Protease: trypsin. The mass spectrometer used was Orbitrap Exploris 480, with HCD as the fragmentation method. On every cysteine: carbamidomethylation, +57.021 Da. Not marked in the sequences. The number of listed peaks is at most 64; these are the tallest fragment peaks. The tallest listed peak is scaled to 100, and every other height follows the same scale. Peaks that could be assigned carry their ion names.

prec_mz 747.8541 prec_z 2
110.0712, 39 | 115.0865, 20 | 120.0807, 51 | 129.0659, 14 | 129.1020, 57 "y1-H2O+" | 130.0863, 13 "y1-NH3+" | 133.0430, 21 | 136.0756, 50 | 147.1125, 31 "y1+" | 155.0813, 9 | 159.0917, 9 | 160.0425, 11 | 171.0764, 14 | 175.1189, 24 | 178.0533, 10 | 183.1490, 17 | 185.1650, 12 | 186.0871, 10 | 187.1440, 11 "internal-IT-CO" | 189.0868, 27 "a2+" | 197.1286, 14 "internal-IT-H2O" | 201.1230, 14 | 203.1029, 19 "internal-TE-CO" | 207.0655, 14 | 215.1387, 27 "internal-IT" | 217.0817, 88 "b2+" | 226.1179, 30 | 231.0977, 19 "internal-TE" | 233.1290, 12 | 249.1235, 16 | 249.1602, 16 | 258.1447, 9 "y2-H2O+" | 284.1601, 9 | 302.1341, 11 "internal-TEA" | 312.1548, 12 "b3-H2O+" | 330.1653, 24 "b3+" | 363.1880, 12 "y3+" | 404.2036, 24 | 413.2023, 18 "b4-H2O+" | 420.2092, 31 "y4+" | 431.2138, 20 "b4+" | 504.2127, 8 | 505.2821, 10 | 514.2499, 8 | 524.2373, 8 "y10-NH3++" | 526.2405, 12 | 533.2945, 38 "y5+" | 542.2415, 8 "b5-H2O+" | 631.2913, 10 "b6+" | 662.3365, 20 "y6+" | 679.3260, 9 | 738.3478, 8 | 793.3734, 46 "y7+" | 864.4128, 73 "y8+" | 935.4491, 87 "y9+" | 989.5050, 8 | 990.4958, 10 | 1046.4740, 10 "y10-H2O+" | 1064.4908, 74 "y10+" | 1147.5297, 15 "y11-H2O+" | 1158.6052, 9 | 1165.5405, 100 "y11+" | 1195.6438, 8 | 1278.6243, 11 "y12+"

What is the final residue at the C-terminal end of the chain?
Residue: lysine (K).

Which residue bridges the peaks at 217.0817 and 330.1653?
gap=113.0836; residue=leucine or isoleucine (L/I); residue mass=113.0841

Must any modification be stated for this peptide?
Nope.

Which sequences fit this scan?
TDITEAAMELGSEK (secure, 99%)

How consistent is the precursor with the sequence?
A theoretical m/z of 747.8532 puts the error at +1.1 ppm.